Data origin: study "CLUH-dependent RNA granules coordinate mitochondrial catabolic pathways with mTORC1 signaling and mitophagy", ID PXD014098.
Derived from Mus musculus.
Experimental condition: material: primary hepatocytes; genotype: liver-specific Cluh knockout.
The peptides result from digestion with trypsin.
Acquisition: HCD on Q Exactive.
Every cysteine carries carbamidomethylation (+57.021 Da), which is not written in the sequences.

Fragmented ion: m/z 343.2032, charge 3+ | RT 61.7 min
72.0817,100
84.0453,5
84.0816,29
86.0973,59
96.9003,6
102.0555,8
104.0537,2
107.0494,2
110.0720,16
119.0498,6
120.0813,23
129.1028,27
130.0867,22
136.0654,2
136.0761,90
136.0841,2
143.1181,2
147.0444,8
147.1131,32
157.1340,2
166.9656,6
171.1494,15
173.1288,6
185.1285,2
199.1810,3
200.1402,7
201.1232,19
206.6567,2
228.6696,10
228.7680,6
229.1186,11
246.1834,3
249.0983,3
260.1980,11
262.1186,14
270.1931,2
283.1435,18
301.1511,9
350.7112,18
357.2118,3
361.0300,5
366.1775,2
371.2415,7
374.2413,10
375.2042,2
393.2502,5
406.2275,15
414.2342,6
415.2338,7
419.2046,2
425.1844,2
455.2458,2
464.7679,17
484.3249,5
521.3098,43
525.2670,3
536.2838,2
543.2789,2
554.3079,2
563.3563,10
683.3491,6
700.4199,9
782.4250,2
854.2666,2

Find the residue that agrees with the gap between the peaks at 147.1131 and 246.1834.
Peak-to-peak difference 99.0703; matches valine (V), residue mass 99.0684.

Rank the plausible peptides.
VVEHGLFVK [99%]

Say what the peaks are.
147.1131,y1
246.1834,y2
393.2502,y3
563.3563,y5
700.4199,y6
350.7112,y6 2+
415.2338,y7 2+
464.7679,y8 2+
782.4250,b7
129.1028,y1-H2O
130.0867,y1-NH3
406.2275,y7-H2O 2+
171.1494,a2
201.1232,internal VE-CO
229.1186,internal VE
366.1775,internal VEH
72.0817,V immonium
84.0453,E-H2O immonium
84.0816,K-NH3 immonium
86.0973,L/I immonium
102.0555,E immonium
110.0720,H immonium
120.0813,F immonium

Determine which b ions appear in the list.
b7.

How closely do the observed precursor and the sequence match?
Theory gives m/z 343.2027; the error is then +1.5 ppm.

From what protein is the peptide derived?
Ubiquitin carboxyl-terminal hydrolase 4 (Usp4, P35123), residues 121 to 129.